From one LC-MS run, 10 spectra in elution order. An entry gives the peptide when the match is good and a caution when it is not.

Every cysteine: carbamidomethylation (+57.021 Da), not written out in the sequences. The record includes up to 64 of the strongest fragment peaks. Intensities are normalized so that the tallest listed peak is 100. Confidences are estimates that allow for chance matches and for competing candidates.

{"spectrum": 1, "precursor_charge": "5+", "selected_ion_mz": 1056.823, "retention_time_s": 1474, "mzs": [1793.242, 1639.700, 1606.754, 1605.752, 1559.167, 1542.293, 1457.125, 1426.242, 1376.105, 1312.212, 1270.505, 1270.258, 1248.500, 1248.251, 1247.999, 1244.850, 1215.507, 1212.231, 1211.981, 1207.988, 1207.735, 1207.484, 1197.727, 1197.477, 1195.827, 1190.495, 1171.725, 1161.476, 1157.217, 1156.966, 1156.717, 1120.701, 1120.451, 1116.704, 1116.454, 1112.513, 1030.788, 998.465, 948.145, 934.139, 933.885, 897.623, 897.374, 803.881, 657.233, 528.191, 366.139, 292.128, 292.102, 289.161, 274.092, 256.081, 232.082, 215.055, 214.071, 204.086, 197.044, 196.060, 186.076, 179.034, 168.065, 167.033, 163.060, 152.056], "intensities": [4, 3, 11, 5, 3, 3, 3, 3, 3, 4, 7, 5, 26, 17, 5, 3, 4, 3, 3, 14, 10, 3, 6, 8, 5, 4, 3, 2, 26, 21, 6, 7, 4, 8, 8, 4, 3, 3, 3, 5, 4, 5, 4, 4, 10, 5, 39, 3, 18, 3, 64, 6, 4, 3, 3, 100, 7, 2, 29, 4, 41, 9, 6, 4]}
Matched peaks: none made
Sequence: not identified
Measured neutral mass: 5279.079 Da

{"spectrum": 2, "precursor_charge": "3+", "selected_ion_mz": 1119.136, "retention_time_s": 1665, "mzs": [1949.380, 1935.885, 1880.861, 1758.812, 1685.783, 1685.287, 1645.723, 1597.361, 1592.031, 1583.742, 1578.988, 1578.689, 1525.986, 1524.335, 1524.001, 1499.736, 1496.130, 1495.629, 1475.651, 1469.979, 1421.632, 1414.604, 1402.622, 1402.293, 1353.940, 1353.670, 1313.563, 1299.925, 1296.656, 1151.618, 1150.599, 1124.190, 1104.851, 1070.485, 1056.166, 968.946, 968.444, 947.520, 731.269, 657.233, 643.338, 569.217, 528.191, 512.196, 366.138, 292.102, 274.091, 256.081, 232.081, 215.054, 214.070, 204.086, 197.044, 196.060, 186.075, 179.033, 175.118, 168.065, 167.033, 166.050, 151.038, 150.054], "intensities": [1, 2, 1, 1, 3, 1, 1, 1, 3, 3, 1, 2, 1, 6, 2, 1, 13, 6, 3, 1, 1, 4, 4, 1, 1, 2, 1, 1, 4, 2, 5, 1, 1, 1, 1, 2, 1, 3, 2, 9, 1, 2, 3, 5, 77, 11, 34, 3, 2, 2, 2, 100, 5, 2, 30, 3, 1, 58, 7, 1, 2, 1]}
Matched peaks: none made
Sequence: no confident match
Measured neutral mass: 3354.386 Da

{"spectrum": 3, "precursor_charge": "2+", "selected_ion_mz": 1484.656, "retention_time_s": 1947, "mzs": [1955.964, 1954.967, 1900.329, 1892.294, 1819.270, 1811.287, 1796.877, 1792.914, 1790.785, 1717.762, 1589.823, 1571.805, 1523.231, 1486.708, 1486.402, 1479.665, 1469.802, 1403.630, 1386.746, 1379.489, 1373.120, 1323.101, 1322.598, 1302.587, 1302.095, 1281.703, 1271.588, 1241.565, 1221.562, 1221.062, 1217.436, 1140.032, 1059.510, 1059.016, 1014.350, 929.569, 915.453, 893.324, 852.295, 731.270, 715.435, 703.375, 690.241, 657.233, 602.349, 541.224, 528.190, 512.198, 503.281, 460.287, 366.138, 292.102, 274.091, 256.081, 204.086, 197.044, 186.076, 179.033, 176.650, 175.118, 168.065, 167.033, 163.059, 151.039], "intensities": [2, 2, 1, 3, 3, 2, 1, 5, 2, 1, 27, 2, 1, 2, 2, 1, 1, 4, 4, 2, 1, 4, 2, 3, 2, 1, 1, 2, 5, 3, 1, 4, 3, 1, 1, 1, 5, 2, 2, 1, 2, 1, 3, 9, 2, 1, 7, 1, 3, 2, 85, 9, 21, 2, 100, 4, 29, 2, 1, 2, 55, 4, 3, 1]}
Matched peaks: 503.28 y4, 602.35 y5, 715.44 y6, 929.57 y8, 541.22 b5-H2O, 168.07 oxonium HexNAc-2H2O, 186.08 oxonium HexNAc-H2O, 204.09 oxonium HexNAc, 366.14 oxonium HexHexNAc, 528.19 oxonium Hex2HexNAc, 1059.02 Y4(2+), 1140.03 Y5(2+), 1386.75 Y0, 1589.82 Y1, 1792.91 Y2, 1954.97 Y3, 1059.51 Y4(2+) isotope, 1955.96 Y3 isotope
Sequence: EVNDTLLVNELK with an N-glycan of about 1582 Da, composition not settled
P(correct): 90%
Measured neutral mass: 2967.297 Da

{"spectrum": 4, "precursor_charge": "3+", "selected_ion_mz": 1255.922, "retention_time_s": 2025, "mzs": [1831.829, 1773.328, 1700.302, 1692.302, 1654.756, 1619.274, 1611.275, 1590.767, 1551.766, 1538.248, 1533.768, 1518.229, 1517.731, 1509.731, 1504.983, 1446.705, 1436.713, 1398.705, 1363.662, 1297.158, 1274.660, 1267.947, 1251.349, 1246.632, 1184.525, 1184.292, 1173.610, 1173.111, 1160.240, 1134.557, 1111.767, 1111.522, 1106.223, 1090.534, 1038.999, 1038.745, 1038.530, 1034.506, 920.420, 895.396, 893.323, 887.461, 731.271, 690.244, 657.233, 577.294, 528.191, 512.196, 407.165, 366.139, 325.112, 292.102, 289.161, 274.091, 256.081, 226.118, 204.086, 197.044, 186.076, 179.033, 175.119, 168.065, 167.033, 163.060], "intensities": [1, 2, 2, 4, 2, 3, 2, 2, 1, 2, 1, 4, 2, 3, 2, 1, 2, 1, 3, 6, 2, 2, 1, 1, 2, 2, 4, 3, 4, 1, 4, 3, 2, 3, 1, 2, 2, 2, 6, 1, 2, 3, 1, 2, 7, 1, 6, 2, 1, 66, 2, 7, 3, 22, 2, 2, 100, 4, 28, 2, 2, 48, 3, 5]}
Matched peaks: none made
Sequence: unidentified
Measured neutral mass: 3764.744 Da

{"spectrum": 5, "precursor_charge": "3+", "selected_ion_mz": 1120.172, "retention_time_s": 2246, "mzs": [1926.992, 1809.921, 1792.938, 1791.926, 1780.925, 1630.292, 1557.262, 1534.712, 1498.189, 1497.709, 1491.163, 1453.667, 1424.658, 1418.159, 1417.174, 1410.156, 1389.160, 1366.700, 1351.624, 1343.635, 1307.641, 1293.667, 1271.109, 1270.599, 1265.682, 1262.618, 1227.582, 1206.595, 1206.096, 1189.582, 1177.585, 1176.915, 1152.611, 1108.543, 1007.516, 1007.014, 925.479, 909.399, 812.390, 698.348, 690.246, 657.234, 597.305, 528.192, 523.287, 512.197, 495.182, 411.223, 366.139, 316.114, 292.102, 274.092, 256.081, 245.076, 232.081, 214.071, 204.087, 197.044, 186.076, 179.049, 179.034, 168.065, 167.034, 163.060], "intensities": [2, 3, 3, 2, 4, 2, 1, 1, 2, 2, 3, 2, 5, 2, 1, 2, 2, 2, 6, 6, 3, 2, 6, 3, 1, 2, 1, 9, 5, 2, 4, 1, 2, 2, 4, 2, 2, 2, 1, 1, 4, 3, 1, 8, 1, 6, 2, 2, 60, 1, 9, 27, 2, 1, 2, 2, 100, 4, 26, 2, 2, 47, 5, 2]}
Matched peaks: 411.22 y3, 597.31 y4, 698.35 y5, 812.39 y6, 925.48 y7, 1152.61 y9, 1265.68 y10, 1007.52 y8-NH3, 168.07 oxonium HexNAc-2H2O, 186.08 oxonium HexNAc-H2O, 204.09 oxonium HexNAc, 274.09 oxonium NeuAc-H2O, 292.10 oxonium NeuAc, 366.14 oxonium HexHexNAc, 528.19 oxonium Hex2HexNAc, 657.23 oxonium HexHexNAcNeuAc, 1007.01 Y1(2+), 1108.54 Y2(2+), 1189.58 Y3(2+), 1270.60 Y4(2+), 1351.62 Y5(2+), 1809.92 Y0, 1271.11 Y4(2+) isotope
Sequence: LNDTTLQVLNTWYTK carrying about 1549 Da of N-glycan of unsettled composition
P(correct): 90%
Measured neutral mass: 3357.494 Da

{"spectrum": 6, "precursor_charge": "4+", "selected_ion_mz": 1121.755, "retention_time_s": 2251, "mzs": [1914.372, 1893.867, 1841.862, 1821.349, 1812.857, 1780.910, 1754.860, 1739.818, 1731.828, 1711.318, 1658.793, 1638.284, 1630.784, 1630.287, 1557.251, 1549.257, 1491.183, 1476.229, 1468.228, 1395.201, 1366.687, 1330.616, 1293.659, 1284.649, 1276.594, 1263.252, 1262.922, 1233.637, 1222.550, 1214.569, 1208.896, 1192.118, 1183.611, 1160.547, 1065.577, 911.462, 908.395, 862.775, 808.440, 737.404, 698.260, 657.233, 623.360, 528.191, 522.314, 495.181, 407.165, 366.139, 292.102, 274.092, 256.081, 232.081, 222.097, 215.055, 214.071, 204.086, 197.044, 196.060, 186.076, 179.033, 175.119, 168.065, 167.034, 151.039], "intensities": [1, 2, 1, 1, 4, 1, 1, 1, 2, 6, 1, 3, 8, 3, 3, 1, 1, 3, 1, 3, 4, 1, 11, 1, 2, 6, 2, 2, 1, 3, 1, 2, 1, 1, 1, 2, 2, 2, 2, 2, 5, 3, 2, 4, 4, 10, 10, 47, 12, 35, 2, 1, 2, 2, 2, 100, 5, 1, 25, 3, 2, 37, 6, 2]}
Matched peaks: 175.12 y1, 522.31 y4, 623.36 y5, 737.40 y6, 808.44 y7, 1065.58 y10, 168.07 oxonium HexNAc-2H2O, 186.08 oxonium HexNAc-H2O, 204.09 oxonium HexNAc, 274.09 oxonium NeuAc-H2O, 292.10 oxonium NeuAc, 366.14 oxonium HexHexNAc, 528.19 oxonium Hex2HexNAc, 657.23 oxonium HexHexNAcNeuAc, 862.78 Y1(3+), 911.46 Y1+Fuc(3+), 1192.12 Y0(2+), 1293.66 Y1(2+), 1366.69 Y1+Fuc(2+), 1395.20 Y2(2+), 1468.23 Y2+Fuc(2+), 1476.23 Y3(2+), 1557.25 Y4(2+), 1638.28 Y5(2+)
Sequence: LGLSFNSISAVDN[Glycan:HexNAc5Hex4Fuc1NeuAc1]GSLANTPHLR
P(correct): 90%
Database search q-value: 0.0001
Measured neutral mass: 4482.991 Da
Order not fixed by the main ion series: L1-N13, G14-L16, P20-L22

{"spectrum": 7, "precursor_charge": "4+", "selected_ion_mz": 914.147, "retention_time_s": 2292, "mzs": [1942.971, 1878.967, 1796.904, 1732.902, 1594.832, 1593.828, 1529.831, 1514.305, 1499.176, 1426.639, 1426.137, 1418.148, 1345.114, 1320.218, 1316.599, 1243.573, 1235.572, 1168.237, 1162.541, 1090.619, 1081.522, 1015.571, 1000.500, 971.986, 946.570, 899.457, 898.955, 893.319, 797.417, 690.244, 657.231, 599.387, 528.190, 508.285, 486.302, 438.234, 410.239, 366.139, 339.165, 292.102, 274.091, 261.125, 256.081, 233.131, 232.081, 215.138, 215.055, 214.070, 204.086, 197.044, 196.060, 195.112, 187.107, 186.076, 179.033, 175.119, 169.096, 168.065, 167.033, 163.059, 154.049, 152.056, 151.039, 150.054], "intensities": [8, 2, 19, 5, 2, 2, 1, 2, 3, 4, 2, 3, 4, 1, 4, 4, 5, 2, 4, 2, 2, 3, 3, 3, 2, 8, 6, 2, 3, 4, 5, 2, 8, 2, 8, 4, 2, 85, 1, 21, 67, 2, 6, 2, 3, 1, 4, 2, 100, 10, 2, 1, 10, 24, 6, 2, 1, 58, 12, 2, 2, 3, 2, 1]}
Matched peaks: 175.12 y1, 486.30 y4, 599.39 y5, 946.57 y8, 1090.62 y10, 261.13 b2, 233.13 a2, 168.07 oxonium HexNAc-2H2O, 186.08 oxonium HexNAc-H2O, 204.09 oxonium HexNAc, 274.09 oxonium NeuAc-H2O, 292.10 oxonium NeuAc, 366.14 oxonium HexHexNAc, 528.19 oxonium Hex2HexNAc, 657.23 oxonium HexHexNAcNeuAc, 797.42 Y0(2+), 898.96 Y1(2+), 971.99 Y1+Fuc(2+), 1000.50 Y2(2+), 1081.52 Y3(2+), 1162.54 Y4(2+), 1243.57 Y5(2+), 1593.83 Y0, 1796.90 Y1, 1942.97 Y1+Fuc, 215.14 int TL, 899.46 Y1(2+) isotope, 1594.83 Y0 isotope
Sequence: M[Oxidation]IEN[Glycan:HexNAc4Hex5Fuc1NeuAc1]GSLSFLPTLR
P(correct): 90%
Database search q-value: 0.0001
Measured neutral mass: 3652.559 Da
Order not fixed by the main ion series: M1-I2, E3-N4, G5-S6, L7-F9, P11-L13

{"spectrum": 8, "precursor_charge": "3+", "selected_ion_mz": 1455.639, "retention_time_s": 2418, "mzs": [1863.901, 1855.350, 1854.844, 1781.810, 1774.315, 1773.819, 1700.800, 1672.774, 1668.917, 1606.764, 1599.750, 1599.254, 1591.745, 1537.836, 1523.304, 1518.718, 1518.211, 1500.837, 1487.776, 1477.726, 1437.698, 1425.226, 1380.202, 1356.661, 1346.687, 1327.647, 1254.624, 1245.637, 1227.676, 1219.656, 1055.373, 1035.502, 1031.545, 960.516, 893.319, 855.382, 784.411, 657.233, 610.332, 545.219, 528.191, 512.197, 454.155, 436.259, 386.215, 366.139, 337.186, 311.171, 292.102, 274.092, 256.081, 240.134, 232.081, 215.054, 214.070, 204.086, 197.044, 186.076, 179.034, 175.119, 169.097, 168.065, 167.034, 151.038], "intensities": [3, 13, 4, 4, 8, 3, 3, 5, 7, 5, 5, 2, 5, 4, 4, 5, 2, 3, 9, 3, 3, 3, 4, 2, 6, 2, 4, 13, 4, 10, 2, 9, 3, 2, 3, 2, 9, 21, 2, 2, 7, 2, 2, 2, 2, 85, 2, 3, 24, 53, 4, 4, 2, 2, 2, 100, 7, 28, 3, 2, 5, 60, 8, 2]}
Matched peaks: 175.12 y1, 1035.50 y8, 1245.64 y10, 1346.69 y11, 1477.73 y12, 1606.76 y13, 1863.90 y16, 311.17 b3-H2O, 168.07 oxonium HexNAc-2H2O, 186.08 oxonium HexNAc-H2O, 204.09 oxonium HexNAc, 274.09 oxonium NeuAc-H2O, 292.10 oxonium NeuAc, 366.14 oxonium HexHexNAc, 512.20 oxonium HexHexNAcFuc, 528.19 oxonium Hex2HexNAc, 657.23 oxonium HexHexNAcNeuAc, 1254.62 Y1(2+), 1327.65 Y1+Fuc(2+), 1518.21 Y4(2+), 1599.25 Y5(2+), 1518.72 Y4(2+) isotope, 1599.75 Y5(2+) isotope
Sequence: ITN[Glycan:HexNAc4Hex5Fuc1NeuAc1]ISAVEMTPLPTCLQFNR
P(correct): 90%
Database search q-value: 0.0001
Measured neutral mass: 4363.895 Da
Order not fixed by the main ion series: I1-I4, S5-V7, P11-L12, P13-N19

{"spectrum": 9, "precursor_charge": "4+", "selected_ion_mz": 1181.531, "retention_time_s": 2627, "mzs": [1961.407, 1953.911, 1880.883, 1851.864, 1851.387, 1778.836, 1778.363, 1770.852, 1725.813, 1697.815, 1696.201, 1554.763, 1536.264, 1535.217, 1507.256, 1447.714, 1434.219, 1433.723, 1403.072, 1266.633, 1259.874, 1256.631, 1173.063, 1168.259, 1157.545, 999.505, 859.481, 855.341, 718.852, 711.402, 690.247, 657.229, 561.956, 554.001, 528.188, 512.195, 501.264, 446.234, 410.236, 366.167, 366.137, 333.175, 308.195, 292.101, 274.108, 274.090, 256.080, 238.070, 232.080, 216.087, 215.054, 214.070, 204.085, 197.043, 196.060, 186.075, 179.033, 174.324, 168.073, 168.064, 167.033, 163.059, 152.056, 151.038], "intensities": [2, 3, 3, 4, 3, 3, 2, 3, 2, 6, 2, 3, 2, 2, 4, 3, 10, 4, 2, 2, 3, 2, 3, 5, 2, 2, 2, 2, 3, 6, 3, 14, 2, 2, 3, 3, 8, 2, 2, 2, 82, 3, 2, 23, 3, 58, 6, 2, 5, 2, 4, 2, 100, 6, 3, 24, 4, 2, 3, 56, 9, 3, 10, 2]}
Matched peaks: none made
Sequence: no peptide assigned
Measured neutral mass: 4722.095 Da

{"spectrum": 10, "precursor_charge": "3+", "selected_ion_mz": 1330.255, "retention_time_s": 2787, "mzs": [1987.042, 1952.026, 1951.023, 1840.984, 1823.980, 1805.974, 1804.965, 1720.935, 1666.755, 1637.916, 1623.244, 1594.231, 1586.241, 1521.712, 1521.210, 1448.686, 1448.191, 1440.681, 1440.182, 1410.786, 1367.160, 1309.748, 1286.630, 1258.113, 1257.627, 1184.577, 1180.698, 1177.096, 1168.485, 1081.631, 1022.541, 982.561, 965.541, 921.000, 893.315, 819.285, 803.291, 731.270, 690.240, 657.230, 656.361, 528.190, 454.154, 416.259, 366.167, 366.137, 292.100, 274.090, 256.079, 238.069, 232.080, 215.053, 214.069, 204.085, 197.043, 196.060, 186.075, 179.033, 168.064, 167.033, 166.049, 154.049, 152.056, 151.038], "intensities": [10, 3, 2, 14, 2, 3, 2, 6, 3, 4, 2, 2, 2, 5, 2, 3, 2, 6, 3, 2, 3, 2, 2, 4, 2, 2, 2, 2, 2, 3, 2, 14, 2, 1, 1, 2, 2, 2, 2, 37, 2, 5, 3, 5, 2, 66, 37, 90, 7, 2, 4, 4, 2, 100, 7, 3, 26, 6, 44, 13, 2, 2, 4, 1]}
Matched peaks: 416.26 y3, 982.56 y8, 1081.63 y9, 1180.70 y10, 1309.75 y11, 1410.79 y12, 656.36 b6, 965.54 y8-NH3, 168.06 oxonium HexNAc-2H2O, 186.08 oxonium HexNAc-H2O, 204.09 oxonium HexNAc, 274.09 oxonium NeuAc-H2O, 292.10 oxonium NeuAc, 366.14 oxonium HexHexNAc, 528.19 oxonium Hex2HexNAc, 657.23 oxonium HexHexNAcNeuAc, 921.00 Y1(2+), 1022.54 Y2(2+), 1637.92 Y0, 1840.98 Y1, 1987.04 Y1+Fuc
Sequence: N[Glycan:HexNAc4Hex5Fuc1NeuAc2]LTEVVPQLLDQLR
P(correct): 90%
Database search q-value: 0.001
Measured neutral mass: 3987.743 Da
Order not fixed by the main ion series: N1-L2, P7-D11, Q12-R14

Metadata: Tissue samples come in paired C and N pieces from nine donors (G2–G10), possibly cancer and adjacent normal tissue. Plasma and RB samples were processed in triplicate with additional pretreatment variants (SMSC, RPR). Proteolysis: trypsin. How were the ions fragmented? By HCD.